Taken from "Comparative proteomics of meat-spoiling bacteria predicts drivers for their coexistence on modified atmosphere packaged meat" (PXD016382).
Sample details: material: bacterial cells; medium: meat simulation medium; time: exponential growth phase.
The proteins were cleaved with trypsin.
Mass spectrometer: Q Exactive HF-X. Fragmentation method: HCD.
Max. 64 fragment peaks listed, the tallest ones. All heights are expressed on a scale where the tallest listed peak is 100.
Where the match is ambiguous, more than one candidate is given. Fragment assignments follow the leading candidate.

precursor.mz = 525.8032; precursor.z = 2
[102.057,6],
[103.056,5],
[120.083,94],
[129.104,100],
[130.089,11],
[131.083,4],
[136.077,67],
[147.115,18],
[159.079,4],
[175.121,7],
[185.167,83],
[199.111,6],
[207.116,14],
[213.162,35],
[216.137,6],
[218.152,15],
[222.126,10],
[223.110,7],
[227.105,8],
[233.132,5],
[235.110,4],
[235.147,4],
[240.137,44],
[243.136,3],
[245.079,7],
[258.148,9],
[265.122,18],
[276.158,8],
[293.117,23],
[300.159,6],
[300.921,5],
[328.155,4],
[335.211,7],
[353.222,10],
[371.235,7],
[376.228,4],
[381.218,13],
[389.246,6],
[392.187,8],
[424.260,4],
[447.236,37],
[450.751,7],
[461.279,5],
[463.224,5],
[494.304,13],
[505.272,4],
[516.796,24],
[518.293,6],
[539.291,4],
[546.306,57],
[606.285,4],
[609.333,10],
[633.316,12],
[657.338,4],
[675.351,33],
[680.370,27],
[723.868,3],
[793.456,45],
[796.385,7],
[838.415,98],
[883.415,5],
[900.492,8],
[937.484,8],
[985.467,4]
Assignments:
  147.115 y1+ +K
  218.152 y2+ +A
  381.218 y3+ +Y
  494.304 y4+ +L
  609.333 y5+ +D
  680.370 y6+ +A
  793.456 y7+ +L
  461.279 y8++ +K
  258.148 b2+ +EK
  371.235 b3+ +L
  129.104 y1-H2O+
  130.089 y1-NH3+
  240.137 b2-H2O+
  353.222 b3-H2O+
  424.260 b4-H2O+
  539.291 b5-H2O+
  102.057 a1+
  516.796 parent-H2O++
  300.159 internal-LAD
  392.187 internal-DLY
  463.224 internal-ADLY
  136.077 immonium Y
Likeliest peptide: EKLADLYAK - firm
Formula: C48H79N11O15; Monoisotopic mass: 1049.5757 Da; Precursor error: +15.3 ppm; Explained intensity: 40%; Backbone bonds with an ion: 8 of 8; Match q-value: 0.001; Protein match: Lysine--tRNA ligase (lysS, A0A5F0MW90); Species: Carnobacterium divergens; Observed mass: 1049.592 Da; Stretches of unproven order: none
Probable co-eluting peptide: LVYEVGTNR, 2+, precursor 525.79. Ions: y1+ 175.121, b2+ 213.162, b3+ 376.228, y4+ 447.236, b4+ 505.272, y5+ 546.306, y6+ 675.351, y7+ 838.415, y8+ 937.484